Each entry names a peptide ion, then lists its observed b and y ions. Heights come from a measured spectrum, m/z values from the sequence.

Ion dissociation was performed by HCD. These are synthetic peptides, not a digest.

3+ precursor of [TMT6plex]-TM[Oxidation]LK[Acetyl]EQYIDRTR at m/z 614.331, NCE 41
175.119 : 48 <y1>,
216.638 : 100 <y3²⁺>,
274.151 : 4 <y4²⁺>,
276.167 : 32 <y2>,
330.693 : 3 <y5²⁺>,
331.218 : 26 <b1>,
412.225 : 7 <y6²⁺>,
432.268 : 34 <y3>,
476.254 : 19 <y7²⁺>,
478.253 : 14 <b2>,
547.295 : 6 <y4>,
591.337 : 9 <b3>,
625.828 : 9 <y9²⁺>,
660.379 : 7 <y5>,
682.370 : 8 <y10²⁺>,
761.443 : 7 <b4>,
823.442 : 5 <y6>,
890.485 : 3 <b5>,
951.501 : 3 <y7>,
1080.543 : 3 <y8>

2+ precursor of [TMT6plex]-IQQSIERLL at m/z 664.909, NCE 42
132.102 : 9 <y1>,
245.186 : 20 <y2>,
343.254 : 89 <b1>,
401.287 : 76 <y3>,
471.313 : 64 <b2>,
530.330 : 18 <y4>,
542.819 : 55 <b7²⁺>,
599.371 : 61 <b3>,
643.414 : 12 <y5>,
686.403 : 100 <b4>,
730.446 : 26 <y6>,
799.488 : 47 <b5>,
858.504 : 31 <y7>,
928.530 : 41 <b6>,
986.563 : 64 <y8>

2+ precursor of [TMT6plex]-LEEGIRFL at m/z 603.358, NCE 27
132.102 : 30 <y1>,
279.170 : 16 <y2>,
343.254 : 40 <b1>,
464.277 : 100 <b6²⁺>,
472.297 : 40 <b2>,
537.811 : 32 <b7²⁺>,
548.355 : 22 <y4>,
601.339 : 43 <b3>,
605.377 : 48 <y5>,
658.361 : 24 <b4>,
734.420 : 33 <y6>,
771.445 : 13 <b5>,
863.462 : 19 <y7>

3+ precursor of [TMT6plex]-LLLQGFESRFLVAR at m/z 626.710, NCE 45
175.119 : 90 <y1>,
246.156 : 15 <y2>,
343.254 : 78 <b1>,
345.224 : 14 <y3>,
381.243 : 1 <y6²⁺>,
424.759 : 23 <y7²⁺>,
456.338 : 100 <b2>,
458.309 : 17 <y4>,
489.280 : 1 <y8²⁺>,
569.422 : 49 <b3>,
591.325 : 3 <y10²⁺>,
605.377 : 29 <y5>,
637.377 : 15 <b9²⁺>,
655.354 : 2 <y11²⁺>,
697.481 : 17 <b4>,
710.911 : 5 <b10²⁺>,
711.896 : 5 <y12²⁺>,
754.502 : 25 <b5>,
767.453 : 4 <b11²⁺>,
768.438 : 6 <y13²⁺>,
816.987 : 1 <b12²⁺>,
848.510 : 2 <y7>,
901.571 : 4 <b6>,
1030.613 : 4 <b7>,
1117.646 : 3 <b8>,
1181.643 : 2 <y10>,
1309.701 : 1 <y11>

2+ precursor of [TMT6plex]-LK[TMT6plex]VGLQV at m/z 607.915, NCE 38
118.086 : 2 <y1>,
246.145 : 8 <y2>,
343.254 : 24 <b1>,
428.805 : 51 <b4²⁺>,
485.347 : 58 <b5²⁺>,
549.376 : 100 <b6²⁺>,
700.512 : 9 <b2>,
799.581 : 4 <b3>,
856.602 : 12 <b4>,
872.577 : 19 <y6>,
969.686 : 10 <b5>

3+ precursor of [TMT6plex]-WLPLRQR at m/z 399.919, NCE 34
175.119 : 39 <y1>,
230.143 : 3 <y3²⁺>,
286.685 : 2 <y4²⁺>,
303.178 : 20 <y2>,
335.211 : 25 <y5²⁺>,
391.753 : 27 <y6²⁺>,
416.250 : 86 <b1>,
448.289 : 27 <b5²⁺>,
459.279 : 4 <y3>,
512.319 : 15 <b6²⁺>,
529.334 : 100 <b2>,
572.363 : 2 <y4>,
626.386 : 4 <b3>,
669.415 : 13 <y5>,
739.470 : 4 <b4>,
782.500 : 3 <y6>

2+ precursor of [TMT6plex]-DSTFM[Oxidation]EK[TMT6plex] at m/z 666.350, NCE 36
345.197 : 100 <b1>,
376.276 : 75 <y1>,
432.229 : 25 <b2>,
505.318 : 25 <y2>,
533.277 : 50 <b3>,
680.345 : 50 <b4>

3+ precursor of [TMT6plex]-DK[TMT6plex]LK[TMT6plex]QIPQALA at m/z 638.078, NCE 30
203.139 : 33 <y2>,
345.197 : 10 <b1>,
499.287 : 48 <y5>,
586.902 : 14 <b4²⁺>,
650.931 : 43 <b5²⁺>,
707.473 : 100 <b6²⁺>,
820.029 : 29 <b8²⁺>,
855.548 : 43 <b9²⁺>

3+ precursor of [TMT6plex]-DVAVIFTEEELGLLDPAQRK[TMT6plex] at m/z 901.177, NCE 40
266.692 : 1 <y2²⁺>,
345.197 : 29 <b1>,
366.240 : 1 <y4²⁺>,
376.276 : 14 <y1>,
414.766 : 100 <y5²⁺>,
444.266 : 19 <b2>,
472.280 : 4 <y6²⁺>,
515.303 : 47 <b3>,
532.377 : 2 <y2>,
585.364 : 1 <y8²⁺>,
613.875 : 2 <y9²⁺>,
614.371 : 67 <b4>,
660.435 : 1 <y3>,
670.417 : 10 <y10²⁺>,
727.455 : 46 <b5>,
731.473 : 1 <y4>,
734.938 : 1 <y11²⁺>,
828.525 : 71 <y5>,
874.524 : 15 <b6>,
914.504 : 1 <y14²⁺>,
943.552 : 4 <y6>,
975.571 : 5 <b7>,
988.039 : 1 <y15²⁺>,
1056.636 : 3 <y7>,
1104.614 : 4 <b8>,
1169.720 : 2 <y8>,
1226.742 : 7 <y9>,
1233.656 : 5 <b9>,
1339.826 : 3 <y10>,
1362.699 : 4 <b10>,
1468.869 : 2 <y11>,
1597.911 : 1 <y12>

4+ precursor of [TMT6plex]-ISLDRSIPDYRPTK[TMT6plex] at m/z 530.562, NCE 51
287.692 : 13 <y3²⁺>,
343.254 : 41 <b1>,
365.742 : 6 <y4²⁺>,
369.212 : 1 <y7³⁺>,
376.276 : 57 <y1>,
407.753 : 35 <b5²⁺>,
430.286 : 52 <b2>,
447.274 : 65 <y5²⁺>,
451.269 : 18 <b6²⁺>,
477.323 : 54 <y2>,
504.787 : 2 <y6²⁺>,
507.811 : 9 <b7²⁺>,
543.370 : 24 <b3>,
553.314 : 7 <y7²⁺>,
556.337 : 8 <b8²⁺>,
574.376 : 100 <y3>,
613.851 : 28 <b9²⁺>,
653.372 : 2 <y9²⁺>,
658.397 : 53 <b4>,
814.498 : 3 <b5>,
893.541 : 3 <y5>,
901.530 : 2 <b6>,
1105.620 : 1 <y7>

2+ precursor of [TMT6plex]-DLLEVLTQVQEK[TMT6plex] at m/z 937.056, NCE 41
345.197 : 77 <b1>,
376.276 : 31 <y1>,
458.281 : 53 <b2>,
505.318 : 18 <y2>,
571.365 : 43 <b3>,
633.377 : 21 <y3>,
700.408 : 100 <b4>,
732.445 : 14 <y4>,
799.476 : 44 <b5>,
860.504 : 7 <y5>,
912.560 : 19 <b6>,
961.552 : 12 <y6>,
1013.608 : 7 <b7>,
1074.636 : 9 <y7>,
1141.667 : 5 <b8>,
1173.704 : 3 <y8>,
1240.735 : 2 <b9>,
1302.747 : 3 <y9>,
1415.831 : 1 <y10>

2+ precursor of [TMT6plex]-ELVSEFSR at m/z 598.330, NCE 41
175.119 : 100 <y1>,
262.151 : 15 <y2>,
359.213 : 92 <b1>,
409.219 : 56 <y3>,
472.297 : 89 <b2>,
538.262 : 9 <y4>,
571.365 : 73 <b3>,
625.294 : 24 <y5>,
658.397 : 61 <b4>,
724.362 : 25 <y6>,
787.440 : 81 <b5>,
837.446 : 52 <y7>,
934.508 : 12 <b6>